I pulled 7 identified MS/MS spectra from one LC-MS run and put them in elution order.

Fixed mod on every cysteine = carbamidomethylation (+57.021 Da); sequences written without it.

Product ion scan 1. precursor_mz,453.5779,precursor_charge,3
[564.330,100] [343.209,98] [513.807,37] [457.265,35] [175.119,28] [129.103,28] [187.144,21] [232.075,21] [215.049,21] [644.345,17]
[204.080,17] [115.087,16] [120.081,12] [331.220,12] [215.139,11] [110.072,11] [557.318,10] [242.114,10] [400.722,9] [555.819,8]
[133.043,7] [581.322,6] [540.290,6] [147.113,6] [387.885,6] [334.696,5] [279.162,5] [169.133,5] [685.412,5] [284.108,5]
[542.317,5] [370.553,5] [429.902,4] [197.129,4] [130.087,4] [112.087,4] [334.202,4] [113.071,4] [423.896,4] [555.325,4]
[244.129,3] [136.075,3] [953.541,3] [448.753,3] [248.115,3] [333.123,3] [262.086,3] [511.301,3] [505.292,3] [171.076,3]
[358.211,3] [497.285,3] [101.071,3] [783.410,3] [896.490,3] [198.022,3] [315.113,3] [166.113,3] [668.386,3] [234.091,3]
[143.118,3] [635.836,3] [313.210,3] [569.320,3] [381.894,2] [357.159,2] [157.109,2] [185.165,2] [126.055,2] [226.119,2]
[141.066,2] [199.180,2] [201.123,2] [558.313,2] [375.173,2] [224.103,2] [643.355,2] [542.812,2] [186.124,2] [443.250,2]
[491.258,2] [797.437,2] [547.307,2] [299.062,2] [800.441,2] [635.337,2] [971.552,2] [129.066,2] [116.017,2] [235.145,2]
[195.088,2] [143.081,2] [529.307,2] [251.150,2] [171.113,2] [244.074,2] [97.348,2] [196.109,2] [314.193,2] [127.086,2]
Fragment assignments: 175.119 [y1 +R], 331.220 [y2 +R], 166.113 [y2++], 557.318 [y4 +PE], 279.162 [y4++], 685.412 [y5 +K], 343.209 [y5++], 800.441 [y6 +D], 400.722 [y6++], 457.265 [y7++ +L], 513.807 [y8++ +I], 564.330 [y9++ +T], 644.345 [y10++ +C], 429.902 [y10+++], 232.075 [b2 +AC], 333.123 [b3 +T], 157.109 [y1-H2O], 313.210 [y2-H2O], 314.193 [y2-NH3], 540.290 [y4-NH3], 668.386 [y5-NH3], 334.202 [y5-H2O++], 334.696 [y5-NH3++], 783.410 [y6-NH3], 896.490 [y7-NH3], 448.753 [y7-NH3++], 505.292 [y8-NH3++], 555.325 [y9-H2O++], 555.819 [y9-NH3++], 635.337 [y10-H2O++], 635.836 [y10-NH3++], 315.113 [b3-H2O], 204.080 [a2], 187.144 [internal TI-CO], 197.129 [internal TI-H2O], 215.139 [internal TI], 234.091 [internal CT-CO], 244.074 [internal CT-H2O], 244.129 [internal DK], 262.086 [internal CT], 357.159 [internal CTI-H2O], 375.173 [internal CTI], 443.250 [internal TILD], 511.301 [internal KPER], 112.087 [immonium R-NH3], 133.043 [immonium C(cam)]
ID: ACTILDKPERR [99%]
Calculated monoisotopic mass: 1357.7136 Da | Matched intensity: 70% | Residues the ladder does not order: P8-E9

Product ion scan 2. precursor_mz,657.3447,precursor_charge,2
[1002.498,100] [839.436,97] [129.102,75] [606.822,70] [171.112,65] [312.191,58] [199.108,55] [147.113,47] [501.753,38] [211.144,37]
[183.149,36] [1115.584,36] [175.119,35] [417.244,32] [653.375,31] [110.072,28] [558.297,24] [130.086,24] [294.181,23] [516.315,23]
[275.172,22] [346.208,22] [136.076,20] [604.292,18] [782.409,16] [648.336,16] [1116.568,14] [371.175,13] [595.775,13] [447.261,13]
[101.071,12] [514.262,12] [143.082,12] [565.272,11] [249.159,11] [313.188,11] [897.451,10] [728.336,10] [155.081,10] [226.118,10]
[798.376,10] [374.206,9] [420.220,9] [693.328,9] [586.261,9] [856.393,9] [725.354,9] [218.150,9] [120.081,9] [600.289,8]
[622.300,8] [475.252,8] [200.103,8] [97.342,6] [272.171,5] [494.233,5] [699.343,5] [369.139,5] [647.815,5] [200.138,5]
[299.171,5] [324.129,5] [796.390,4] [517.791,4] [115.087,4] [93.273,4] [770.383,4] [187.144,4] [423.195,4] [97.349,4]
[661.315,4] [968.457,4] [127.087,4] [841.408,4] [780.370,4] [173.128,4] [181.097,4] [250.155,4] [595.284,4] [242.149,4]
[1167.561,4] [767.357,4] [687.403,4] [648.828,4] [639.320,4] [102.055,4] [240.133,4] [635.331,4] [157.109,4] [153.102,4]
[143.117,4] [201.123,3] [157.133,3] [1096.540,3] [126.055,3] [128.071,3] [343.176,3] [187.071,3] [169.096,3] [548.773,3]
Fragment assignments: 147.113 [y1 +K], 218.150 [y2 +A], 275.172 [y3 +G], 346.208 [y4 +A], 417.244 [y5 +A], 516.315 [y6 +V], 653.375 [y7 +H], 782.409 [y8 +E], 839.436 [y9 +G], 420.220 [y9++], 1002.498 [y10 +Y], 501.753 [y10++], 1115.584 [y11 +L], 558.297 [y11++], 606.822 [y12++ +P], 199.108 [b2 +TP], 312.191 [b3 +L], 475.252 [b4 +Y], 661.315 [b6 +GE], 798.376 [b7 +H], 897.451 [b8 +V], 1096.540 [b11 +AAG], 548.773 [b11++], 129.102 [y1-H2O], 130.086 [y1-NH3], 200.138 [y2-H2O], 201.123 [y2-NH3], 181.097 [b2-H2O], 294.181 [b3-H2O], 514.262 [b5-H2O], 780.370 [b7-H2O], 171.112 [a2], 447.261 [a4], 770.383 [a7], 648.336 [prec-H2O++], 648.828 [prec-NH3++], 115.087 [internal AA-CO], 143.082 [internal AA], 183.149 [internal PL-CO], 187.071 [internal GE], 200.103 [internal AAG], 211.144 [internal PL], 242.149 [internal VAA], 299.171 [internal VAAG], 324.129 [internal GEH], 374.206 [internal PLY], 423.195 [internal GEHV], 102.055 [immonium E], 110.072 [immonium H], 136.076 [immonium Y]
ID: TPLYGEHVAAGAK [99%]
Calculated monoisotopic mass: 1312.6776 Da | Matched intensity: 76% | Residues the ladder does not order: none

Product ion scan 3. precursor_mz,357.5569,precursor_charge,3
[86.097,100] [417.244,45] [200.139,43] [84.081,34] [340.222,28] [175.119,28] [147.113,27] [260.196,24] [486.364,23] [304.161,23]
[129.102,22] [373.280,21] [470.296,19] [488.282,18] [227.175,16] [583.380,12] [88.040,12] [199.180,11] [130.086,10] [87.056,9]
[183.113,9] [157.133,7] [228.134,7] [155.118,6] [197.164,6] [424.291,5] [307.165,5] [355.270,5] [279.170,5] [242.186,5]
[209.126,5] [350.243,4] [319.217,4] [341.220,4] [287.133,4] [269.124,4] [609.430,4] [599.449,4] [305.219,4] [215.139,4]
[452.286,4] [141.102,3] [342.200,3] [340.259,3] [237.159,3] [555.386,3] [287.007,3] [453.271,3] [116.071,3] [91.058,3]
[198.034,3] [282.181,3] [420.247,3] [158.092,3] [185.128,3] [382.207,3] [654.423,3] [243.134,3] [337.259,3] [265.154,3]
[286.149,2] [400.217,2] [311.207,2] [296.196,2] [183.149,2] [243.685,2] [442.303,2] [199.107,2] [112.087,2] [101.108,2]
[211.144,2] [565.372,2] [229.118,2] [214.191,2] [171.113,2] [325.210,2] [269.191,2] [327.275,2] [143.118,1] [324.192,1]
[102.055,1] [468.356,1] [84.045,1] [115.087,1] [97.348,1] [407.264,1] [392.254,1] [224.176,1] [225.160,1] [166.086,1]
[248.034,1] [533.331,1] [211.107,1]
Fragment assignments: 175.119 [y1 +R], 304.161 [y2 +E], 417.244 [y3 +L], 209.126 [y3++], 488.282 [y4 +A], 242.186 [b2 +KL], 355.270 [b3 +L], 470.296 [b4 +D], 583.380 [b5 +L], 654.423 [b6 +A], 158.092 [y1-NH3], 286.149 [y2-H2O], 287.133 [y2-NH3], 400.217 [y3-NH3], 224.176 [b2-H2O], 225.160 [b2-NH3], 337.259 [b3-H2O], 452.286 [b4-H2O], 453.271 [b4-NH3], 565.372 [b5-H2O], 101.108 [a1], 214.191 [a2], 327.275 [a3], 442.303 [a4], 555.386 [a5], 342.200 [internal LLD], 84.045 [immonium E-H2O], 84.081 [immonium K-NH3], 86.097 [immonium L/I], 88.040 [immonium D], 102.055 [immonium E], 112.087 [immonium R-NH3]
ID: KLLDLALER [99%]
Calculated monoisotopic mass: 1069.6495 Da | Matched intensity: 48% | Residues the ladder does not order: K1-L2

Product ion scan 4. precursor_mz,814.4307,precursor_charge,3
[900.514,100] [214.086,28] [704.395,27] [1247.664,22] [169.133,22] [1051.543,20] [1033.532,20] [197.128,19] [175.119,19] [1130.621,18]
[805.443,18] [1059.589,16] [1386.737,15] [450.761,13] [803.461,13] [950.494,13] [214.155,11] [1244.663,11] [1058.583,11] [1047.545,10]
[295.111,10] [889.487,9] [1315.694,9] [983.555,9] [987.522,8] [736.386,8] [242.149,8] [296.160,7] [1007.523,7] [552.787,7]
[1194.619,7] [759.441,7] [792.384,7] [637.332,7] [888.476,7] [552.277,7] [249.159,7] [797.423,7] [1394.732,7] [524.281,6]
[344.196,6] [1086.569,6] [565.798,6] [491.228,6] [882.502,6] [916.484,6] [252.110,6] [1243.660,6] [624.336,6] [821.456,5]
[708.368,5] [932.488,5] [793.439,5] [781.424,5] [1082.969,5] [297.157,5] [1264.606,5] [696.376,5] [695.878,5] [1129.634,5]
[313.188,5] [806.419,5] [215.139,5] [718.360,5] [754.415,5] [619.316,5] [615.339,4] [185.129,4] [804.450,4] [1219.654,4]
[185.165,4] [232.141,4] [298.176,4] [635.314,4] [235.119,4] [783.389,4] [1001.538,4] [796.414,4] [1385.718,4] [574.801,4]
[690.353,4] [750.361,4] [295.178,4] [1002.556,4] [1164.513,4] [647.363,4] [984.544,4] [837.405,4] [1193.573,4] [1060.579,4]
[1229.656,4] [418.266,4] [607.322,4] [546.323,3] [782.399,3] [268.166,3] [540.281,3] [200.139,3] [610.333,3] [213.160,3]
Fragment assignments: 418.266 [y4], 546.323 [y5 +Q], 704.395 [y7 +GT], 803.461 [y8 +V], 900.514 [y9 +P], 450.761 [y9++], 1047.545 [y10 +M(ox)], 524.281 [y10++], 1194.619 [y11 +F], 695.878 [y13++ +PV], 215.139 [b2 +LT], 607.322 [b6], 708.368 [b7 +T], 821.456 [b8 +I], 950.494 [b9 +E], 1051.543 [b10 +T], 574.801 [b11++ +P], 1247.664 [b12 +V], 624.336 [b12++], 1394.732 [b13 +F], 882.502 [y9-H2O], 983.555 [y10-CH4SO], 1130.621 [y11-CH4SO], 197.128 [b2-H2O], 298.176 [b3-H2O], 690.353 [b7-H2O], 932.488 [b9-H2O], 1033.532 [b10-H2O], 565.798 [b11-H2O++], 1229.656 [b12-H2O], 235.119 [internal PH], 295.111 [internal FM(ox)], 344.196 [internal PVF], 635.314 [internal PHGTIE], 696.376 [y13++ isotope]
ID: LTTPHGTIETPVFM(ox)PVGTQATVK [99%]
Calculated monoisotopic mass: 2440.2672 Da | Matched intensity: 48% | Residues the ladder does not order: L1-T2, T3-G6, G17-T18, A20-K23

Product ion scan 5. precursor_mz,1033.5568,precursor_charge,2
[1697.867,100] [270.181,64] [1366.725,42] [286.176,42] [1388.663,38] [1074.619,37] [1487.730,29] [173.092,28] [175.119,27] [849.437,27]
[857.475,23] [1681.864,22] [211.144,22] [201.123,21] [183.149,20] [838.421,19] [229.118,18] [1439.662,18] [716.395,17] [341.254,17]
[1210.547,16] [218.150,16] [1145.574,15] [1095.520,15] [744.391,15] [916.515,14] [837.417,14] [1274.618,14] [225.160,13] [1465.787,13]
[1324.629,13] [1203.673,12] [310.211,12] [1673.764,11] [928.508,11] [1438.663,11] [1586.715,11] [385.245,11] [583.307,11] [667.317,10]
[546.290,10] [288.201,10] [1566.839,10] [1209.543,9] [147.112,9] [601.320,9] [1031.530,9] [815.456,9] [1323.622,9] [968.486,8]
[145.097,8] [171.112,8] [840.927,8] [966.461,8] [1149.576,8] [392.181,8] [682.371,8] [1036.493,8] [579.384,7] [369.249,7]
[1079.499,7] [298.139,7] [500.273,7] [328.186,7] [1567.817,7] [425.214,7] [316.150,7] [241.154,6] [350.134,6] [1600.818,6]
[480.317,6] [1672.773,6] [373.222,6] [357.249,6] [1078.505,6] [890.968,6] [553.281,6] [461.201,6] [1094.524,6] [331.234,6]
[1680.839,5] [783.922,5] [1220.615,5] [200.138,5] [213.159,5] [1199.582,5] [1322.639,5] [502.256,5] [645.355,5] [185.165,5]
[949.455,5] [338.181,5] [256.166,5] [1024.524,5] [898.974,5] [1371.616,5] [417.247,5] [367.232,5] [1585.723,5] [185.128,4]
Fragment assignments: 147.112 [y1 +K], 218.150 [y2 +A], 331.234 [y3 +I], 1074.619 [y9], 1366.725 [y11 +YE], 1465.787 [y12 +V], 1566.839 [y13 +T], 783.922 [y13++], 1681.864 [y14 +D], 890.968 [y15++ +V], 173.092 [b2 +TA], 286.176 [b3 +L], 385.245 [b4 +V], 500.273 [b5 +D], 601.320 [b6 +T], 200.138 [y2-H2O], 201.123 [y2-NH3], 367.232 [b4-H2O], 583.307 [b6-H2O], 682.371 [b7-H2O], 145.097 [a2], 357.249 [a4], 298.139 [internal VDT-H2O], 316.150 [internal VDT], 328.186 [internal LVD], 373.222 [internal PFK], 392.181 [internal VYE], 744.391 [internal PFKEEL]
ID: TALVDTVYEPFKEELIAK [99%]
Calculated monoisotopic mass: 2065.0983 Da | Matched intensity: 29% | Residues the ladder does not order: T1-A2, Y8-E9, P10-L15
Probable second peptide in the scan: LGVVPIVNENDTVAVEEIR [z=2] - 171.112 [b2], 175.119 [y1], 270.181 [b3], 288.201 [y2], 369.249 [b4], 417.247 [y3], 546.290 [y4], 579.384 [b6], 645.355 [y5], 716.395 [y6], 815.456 [y7], 916.515 [y8], 1031.530 [y9], 1145.574 [y10], 1274.618 [y11], 1388.663 [y12], 1487.730 [y13], 1600.818 [y14], 1697.867 [y15]

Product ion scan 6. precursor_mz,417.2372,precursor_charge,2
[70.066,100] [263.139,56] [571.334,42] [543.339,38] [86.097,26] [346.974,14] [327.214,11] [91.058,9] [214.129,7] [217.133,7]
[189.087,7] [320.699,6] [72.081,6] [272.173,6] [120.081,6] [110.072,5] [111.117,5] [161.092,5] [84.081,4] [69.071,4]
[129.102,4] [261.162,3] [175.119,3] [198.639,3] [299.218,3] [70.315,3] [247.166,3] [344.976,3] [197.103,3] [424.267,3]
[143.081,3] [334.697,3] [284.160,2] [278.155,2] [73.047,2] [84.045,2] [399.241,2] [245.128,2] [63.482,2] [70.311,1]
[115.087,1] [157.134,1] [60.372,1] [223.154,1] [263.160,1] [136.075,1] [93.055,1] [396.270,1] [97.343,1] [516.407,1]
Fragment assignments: 263.139 [y2 +PF], 214.129 [b2 +GR], 327.214 [b3 +I], 424.267 [b4 +P], 571.334 [b5 +F], 334.697 [b6++ +P], 245.128 [y2-H2O], 197.103 [b2-NH3], 299.218 [a3], 396.270 [a4], 543.339 [a5], 70.066 [immonium P], 86.097 [immonium L/I], 120.081 [immonium F]
ID: GRIPFPF [98%]
Calculated monoisotopic mass: 832.4596 Da | Matched intensity: 70% | Residues the ladder does not order: G1-R2

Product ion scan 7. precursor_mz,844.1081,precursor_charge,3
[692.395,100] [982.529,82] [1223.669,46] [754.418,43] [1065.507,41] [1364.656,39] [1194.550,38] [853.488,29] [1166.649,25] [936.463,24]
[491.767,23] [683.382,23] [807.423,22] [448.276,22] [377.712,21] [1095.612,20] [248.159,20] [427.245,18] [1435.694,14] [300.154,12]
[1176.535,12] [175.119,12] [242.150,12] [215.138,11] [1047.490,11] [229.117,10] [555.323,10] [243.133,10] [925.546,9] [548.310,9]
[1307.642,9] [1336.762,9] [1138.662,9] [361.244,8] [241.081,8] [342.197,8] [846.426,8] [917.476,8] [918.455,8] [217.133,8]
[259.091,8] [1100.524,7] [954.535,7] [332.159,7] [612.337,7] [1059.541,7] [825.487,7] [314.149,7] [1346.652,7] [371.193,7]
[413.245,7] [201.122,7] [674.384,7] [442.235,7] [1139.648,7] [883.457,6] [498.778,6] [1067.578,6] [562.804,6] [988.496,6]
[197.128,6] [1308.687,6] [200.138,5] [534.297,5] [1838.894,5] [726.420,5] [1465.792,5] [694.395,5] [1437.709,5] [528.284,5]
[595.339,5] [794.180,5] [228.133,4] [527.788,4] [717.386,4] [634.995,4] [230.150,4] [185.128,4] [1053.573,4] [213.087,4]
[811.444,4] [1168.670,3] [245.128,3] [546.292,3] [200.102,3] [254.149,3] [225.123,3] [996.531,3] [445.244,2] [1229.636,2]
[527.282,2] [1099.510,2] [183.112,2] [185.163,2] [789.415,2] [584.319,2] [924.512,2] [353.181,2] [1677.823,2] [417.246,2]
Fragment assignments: 248.159 [y2 +TK], 361.244 [y3 +L], 448.276 [y4 +S], 595.339 [y5 +F], 692.395 [y6 +P], 807.423 [y7 +D], 936.463 [y8 +E], 1065.507 [y9 +E], 1194.550 [y10 +E], 1307.642 [y11 +L], 1364.656 [y12 +G], 1435.694 [y13 +A], 1677.823 [y15 +EL], 988.496 [y18++ +QAV], 442.235 [b4], 555.323 [b5 +L], 683.382 [b6 +Q], 342.197 [b6++], 754.418 [b7 +A], 377.712 [b7++], 853.488 [b8 +V], 427.245 [b8++], 982.529 [b9 +E], 491.767 [b9++], 1095.612 [b10 +L], 548.310 [b10++], 1166.649 [b11 +A], 1223.669 [b12 +G], 612.337 [b12++], 1336.762 [b13 +L], 1465.792 [b14 +E], 1838.894 [b17 +EED], 230.150 [y2-H2O], 674.384 [y6-H2O], 789.415 [y7-H2O], 918.455 [y8-H2O], 1047.490 [y9-H2O], 1176.535 [y10-H2O], 1346.652 [y12-H2O], 726.420 [a7], 825.487 [a8], 954.535 [a9], 1138.662 [a11], 183.112 [internal SL-H2O], 185.128 [internal AL], 197.128 [internal LT-H2O], 200.102 [internal QA], 201.122 [internal SL], 213.087 [internal DP], 215.138 [internal LT], 217.133 [internal PF-CO], 225.123 [internal EL-H2O], 229.117 [internal VE], 241.081 [internal EE-H2O], 242.150 [internal LQ], 243.133 [internal EL], 245.128 [internal PF], 259.091 [internal EE], 300.154 [internal DAL], 314.149 [internal PFS-H2O], 332.159 [internal PFS], 371.193 [internal ELAG], 445.244 [internal PFSL], 546.292 [internal PFSLT]
ID: VRDALQAVELAGLEEEDPFSLTK [99%]
Calculated monoisotopic mass: 2529.2962 Da | Matched intensity: 84% | Residues the ladder does not order: V1-A4, T22-K23

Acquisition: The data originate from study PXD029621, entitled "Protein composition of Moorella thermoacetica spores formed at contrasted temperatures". Sampled organism(s): Moorella thermoacetica ATCC 39073. Spores lysed by bead beating, proteins given a short SDS-PAGE migration and in-gel trypsin digestion; nanoLC C18 75-min gradient on a Q Exactive Plus, data-dependent HCD, label-free spectral counting. Sample conditions: strain: ATCC 39073; material: spores; treatment: sporulation at 55 °C; medium: meat liver agar; extract: total spore protein extract. Peptides were produced with trypsin as the protease. Note that the data were acquired on Exactive Plus with HCD fragmentation.